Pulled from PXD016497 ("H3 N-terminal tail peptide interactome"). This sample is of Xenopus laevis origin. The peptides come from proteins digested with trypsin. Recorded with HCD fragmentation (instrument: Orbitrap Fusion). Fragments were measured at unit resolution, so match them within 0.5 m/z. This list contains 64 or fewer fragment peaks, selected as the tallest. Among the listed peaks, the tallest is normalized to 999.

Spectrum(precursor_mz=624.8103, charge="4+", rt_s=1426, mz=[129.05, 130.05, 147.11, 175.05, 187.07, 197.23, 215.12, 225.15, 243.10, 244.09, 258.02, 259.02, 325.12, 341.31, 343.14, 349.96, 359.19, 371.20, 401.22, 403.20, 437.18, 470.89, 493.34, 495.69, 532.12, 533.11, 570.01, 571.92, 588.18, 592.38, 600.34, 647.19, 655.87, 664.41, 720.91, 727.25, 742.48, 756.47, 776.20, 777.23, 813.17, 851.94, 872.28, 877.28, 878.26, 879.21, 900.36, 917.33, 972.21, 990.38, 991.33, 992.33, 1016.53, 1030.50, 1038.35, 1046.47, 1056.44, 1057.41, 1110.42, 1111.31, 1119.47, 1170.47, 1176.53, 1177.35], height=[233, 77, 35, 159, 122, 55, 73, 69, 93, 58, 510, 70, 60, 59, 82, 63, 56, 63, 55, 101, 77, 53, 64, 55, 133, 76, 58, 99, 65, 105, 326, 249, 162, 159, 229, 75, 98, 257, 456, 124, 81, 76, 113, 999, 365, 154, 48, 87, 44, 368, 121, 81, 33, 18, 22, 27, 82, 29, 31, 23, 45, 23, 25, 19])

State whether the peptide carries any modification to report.
No modifications to list.

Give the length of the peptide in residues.
Number of residues: 23.

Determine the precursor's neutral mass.
By the relation M = (m/z − 1.00728) × 4, M is 2495.212 Da.

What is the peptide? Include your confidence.
RQGGTEDQLAIQGPEDNTARPSR (prob. 0.99)

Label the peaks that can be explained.
175.05 → y1
359.19 → y3
258.02 → y4 2+
401.22 → y7 2+
571.92 → y10 2+
600.34 → y11 2+
664.41 → y12 2+
720.91 → y13 2+
756.47 → y14 2+
813.17 → y15 2+
877.28 → y16 2+
1170.47 → y22 2+
872.28 → b8
493.34 → b9 2+
1056.44 → b10
341.31 → y3-H2O
325.12 → b3-NH3
727.25 → b7-NH3
129.05 → a1
371.20 → a4
1057.41 → b10 iso1

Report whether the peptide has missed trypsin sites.
1, located after R1.

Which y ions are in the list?
y1, y3, y4, y7, y10, y11, y12, y13, y14, y15, y16 and y22.